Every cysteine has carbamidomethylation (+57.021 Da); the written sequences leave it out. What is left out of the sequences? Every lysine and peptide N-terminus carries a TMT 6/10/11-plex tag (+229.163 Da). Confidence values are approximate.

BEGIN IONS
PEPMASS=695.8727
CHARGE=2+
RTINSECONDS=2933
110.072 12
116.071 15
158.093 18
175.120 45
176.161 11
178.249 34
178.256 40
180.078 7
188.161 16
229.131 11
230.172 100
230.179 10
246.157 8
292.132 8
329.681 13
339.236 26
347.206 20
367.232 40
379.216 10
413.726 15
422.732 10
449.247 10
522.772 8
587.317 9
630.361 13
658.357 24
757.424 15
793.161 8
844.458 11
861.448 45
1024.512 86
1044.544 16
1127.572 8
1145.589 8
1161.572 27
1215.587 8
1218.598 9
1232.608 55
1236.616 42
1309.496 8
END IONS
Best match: HYGAVSAETAR
Posterior probability: 0.99
Runners-up: none
Mods: only the fixed ones
Monoisotopic mass: 1389.7204 Da
Precursor error: +7.5 ppm
Matched intensity: 65%
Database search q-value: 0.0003
Observed mass: 1389.731 Da
Peptide ends: one end was not made by the enzyme
Labelled peaks:
mz,ion
175.120,y1
246.157,y2
347.206,y3
861.448,y9
1024.512,y10
367.232,b1
587.317,b3
658.357,b4
757.424,b5
379.216,b5(2+)
844.458,b6
422.732,b6(2+)
1044.544,b8
522.772,b8(2+)
1145.589,b9
158.093,y1-NH3
229.131,y2-NH3
413.726,b6-H2O(2+)
449.247,b7-H2O(2+)
1127.572,b9-H2O
339.236,a1
630.361,a4
292.132,internal YGA
110.072,immonium H
230.172,cleaved tag

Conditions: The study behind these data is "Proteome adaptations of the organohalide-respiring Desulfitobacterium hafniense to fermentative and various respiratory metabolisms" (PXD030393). The sample originates from Desulfitobacterium hafniense DCB-2. The peptides come from proteins digested with trypsin. Spectra from Orbitrap Fusion Lumos, fragmentation method HCD.